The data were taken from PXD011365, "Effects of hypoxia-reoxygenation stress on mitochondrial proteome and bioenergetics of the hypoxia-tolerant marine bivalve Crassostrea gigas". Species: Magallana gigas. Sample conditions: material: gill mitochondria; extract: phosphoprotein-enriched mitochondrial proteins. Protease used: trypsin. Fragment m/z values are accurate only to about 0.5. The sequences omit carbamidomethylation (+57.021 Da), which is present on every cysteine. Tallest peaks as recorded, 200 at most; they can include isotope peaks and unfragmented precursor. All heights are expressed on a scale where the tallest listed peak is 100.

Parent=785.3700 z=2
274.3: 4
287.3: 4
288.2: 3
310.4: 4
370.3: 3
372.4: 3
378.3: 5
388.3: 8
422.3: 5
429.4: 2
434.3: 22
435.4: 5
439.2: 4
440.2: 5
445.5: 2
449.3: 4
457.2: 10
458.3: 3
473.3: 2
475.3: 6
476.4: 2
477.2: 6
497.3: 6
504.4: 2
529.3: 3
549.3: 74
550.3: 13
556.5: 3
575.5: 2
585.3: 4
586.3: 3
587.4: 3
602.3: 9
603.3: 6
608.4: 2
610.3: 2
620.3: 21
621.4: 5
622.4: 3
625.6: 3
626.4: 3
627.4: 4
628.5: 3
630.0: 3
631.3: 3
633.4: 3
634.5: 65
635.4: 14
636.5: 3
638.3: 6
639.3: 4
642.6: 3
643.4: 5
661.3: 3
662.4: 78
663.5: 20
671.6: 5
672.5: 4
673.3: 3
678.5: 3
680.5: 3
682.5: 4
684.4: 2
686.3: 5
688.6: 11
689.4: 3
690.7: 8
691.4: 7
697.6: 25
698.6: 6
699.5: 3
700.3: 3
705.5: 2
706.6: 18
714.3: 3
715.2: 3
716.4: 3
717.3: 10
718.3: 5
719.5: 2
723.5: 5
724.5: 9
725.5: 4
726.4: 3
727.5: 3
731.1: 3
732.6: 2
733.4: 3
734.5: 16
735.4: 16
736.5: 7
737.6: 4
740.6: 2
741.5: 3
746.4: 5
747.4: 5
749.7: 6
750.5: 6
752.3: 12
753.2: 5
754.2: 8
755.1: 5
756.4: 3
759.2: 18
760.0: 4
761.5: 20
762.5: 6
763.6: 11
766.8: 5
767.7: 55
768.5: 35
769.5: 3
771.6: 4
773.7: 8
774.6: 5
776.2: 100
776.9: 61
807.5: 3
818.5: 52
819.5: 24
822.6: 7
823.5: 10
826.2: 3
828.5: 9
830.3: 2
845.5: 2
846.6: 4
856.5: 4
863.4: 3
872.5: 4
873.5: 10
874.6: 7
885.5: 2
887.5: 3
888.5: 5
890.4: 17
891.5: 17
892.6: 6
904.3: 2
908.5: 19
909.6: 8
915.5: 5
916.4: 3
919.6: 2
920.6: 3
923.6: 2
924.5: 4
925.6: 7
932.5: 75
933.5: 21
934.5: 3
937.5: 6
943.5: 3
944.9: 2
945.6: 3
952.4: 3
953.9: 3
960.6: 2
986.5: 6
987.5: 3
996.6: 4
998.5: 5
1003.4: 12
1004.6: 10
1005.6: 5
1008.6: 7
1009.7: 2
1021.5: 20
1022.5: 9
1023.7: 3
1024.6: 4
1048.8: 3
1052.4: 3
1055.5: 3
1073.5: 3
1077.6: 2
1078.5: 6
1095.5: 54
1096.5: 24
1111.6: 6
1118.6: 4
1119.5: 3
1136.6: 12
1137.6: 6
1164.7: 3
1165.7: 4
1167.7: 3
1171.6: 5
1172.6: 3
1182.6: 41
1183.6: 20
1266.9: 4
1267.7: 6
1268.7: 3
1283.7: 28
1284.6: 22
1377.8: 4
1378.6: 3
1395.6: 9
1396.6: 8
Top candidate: TGQTSYNGVIDCVR [99%]
Chemical formula: C64H104N20O24S; Calculated mass: 1568.7253 Da; Error: +0.1 ppm; Intensity explained: 51%
Marked peaks:
274.3: y2
434.3: y3
549.3: y4
662.4: y5
761.5: y6
818.5: y7
932.5: y8
1095.5: y9
1182.6: y10
1283.7: y11
706.6: y12++
287.3: b3
388.3: b4
475.3: b5
638.3: b6
752.3: b7
908.5: b9
1021.5: b10
1136.6: b11
1395.6: b13
1077.6: y9-H2O
370.3: b4-H2O
457.2: b5-H2O
620.3: b6-H2O
734.5: b7-H2O
890.4: b9-H2O
891.5: b9-NH3
776.2: parent-H2O++
435.4: y3 M+1
476.4: b5 M+1
550.3: y4 M+1
663.5: y5 M+1
753.2: b7 M+1
762.5: y6 M+1
819.5: y7 M+1
892.6: b9-NH3 M+1
909.6: b9 M+1
933.5: y8 M+1
1022.5: b10 M+1
1096.5: y9 M+1
1137.6: b11 M+1
1183.6: y10 M+1
1284.6: y11 M+1
1396.6: b13 M+1